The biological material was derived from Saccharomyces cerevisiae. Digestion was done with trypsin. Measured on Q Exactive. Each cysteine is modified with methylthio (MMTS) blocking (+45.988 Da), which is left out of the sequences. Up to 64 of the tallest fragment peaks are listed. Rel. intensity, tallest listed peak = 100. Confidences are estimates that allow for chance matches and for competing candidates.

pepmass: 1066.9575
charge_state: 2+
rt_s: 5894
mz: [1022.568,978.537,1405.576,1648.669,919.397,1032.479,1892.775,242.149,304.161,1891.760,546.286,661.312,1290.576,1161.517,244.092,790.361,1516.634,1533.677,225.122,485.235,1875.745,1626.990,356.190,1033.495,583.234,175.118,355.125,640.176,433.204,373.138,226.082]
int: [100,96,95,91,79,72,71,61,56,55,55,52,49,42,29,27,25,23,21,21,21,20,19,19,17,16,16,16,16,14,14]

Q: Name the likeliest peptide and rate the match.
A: IQNEDQDEELEEDLEER (99%)

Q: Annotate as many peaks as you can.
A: [(1405.576, "y11"), (1648.669, "y13"), (919.397, "y7"), (1032.479, "y8"), (1892.775, "y15 isotope"), (242.149, "b2"), (304.161, "y2"), (1891.760, "y15"), (546.286, "y4"), (661.312, "y5"), (1290.576, "y10"), (1161.517, "y9"), (244.092, "internal-NE"), (790.361, "y6"), (1516.634, "y12-NH3"), (225.122, "b2-NH3"), (485.235, "b4"), (356.190, "b3"), (583.234, "b5-NH3"), (175.118, "y1"), (433.204, "y3"), (226.082, "internal-NE-H2O")]

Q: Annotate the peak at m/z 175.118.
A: That peak, m/z 175.118, is y1: the last residue (R), charge 1+.

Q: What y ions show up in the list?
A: y1, y2, y3, y4, y5, y6, y7, y8, y9, y10, y11, y13 and y15.